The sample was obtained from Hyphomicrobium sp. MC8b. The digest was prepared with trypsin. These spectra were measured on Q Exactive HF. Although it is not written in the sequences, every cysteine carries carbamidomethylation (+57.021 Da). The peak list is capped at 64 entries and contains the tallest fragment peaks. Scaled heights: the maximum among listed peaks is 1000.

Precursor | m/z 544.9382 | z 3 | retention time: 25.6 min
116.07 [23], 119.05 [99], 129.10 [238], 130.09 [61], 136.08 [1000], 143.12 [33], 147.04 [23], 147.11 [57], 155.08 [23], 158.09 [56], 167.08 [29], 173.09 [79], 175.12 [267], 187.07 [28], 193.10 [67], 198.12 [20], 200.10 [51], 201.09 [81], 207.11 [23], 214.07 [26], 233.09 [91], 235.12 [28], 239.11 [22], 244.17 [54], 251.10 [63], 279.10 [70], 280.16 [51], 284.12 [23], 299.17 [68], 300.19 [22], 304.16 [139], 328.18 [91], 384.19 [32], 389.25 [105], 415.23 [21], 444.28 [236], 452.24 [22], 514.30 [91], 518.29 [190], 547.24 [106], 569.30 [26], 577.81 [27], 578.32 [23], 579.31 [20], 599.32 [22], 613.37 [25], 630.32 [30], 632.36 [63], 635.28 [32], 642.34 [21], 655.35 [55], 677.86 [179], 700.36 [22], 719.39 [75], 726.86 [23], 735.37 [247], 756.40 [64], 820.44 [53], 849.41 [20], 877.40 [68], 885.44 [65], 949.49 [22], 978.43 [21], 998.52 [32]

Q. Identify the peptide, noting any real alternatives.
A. YDAERIETHETLR
Match confidence: almost certain

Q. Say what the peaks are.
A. 175.12: y1 +R, 389.25: y3 +TL, 518.29: y4 +E, 655.35: y5 +H, 328.18: y5^2, 756.40: y6 +T, 885.44: y7 +E, 998.52: y8 +I, 577.81: y9^2 +R, 642.34: y10^2 +E, 677.86: y11^2 +A, 452.24: y11^3, 735.37: y12^2 +D, 279.10: b2 +YD, 635.28: b5 +AER, 877.40: b7 +IE, 158.09: y1-17, 569.30: y9-17^2, 726.86: y12-17^2, 251.10: a2, 849.41: a7, 173.09: internal-AE-28, 187.07: internal-DA, 201.09: internal-AE, 239.11: internal-TH, 136.08: imm Y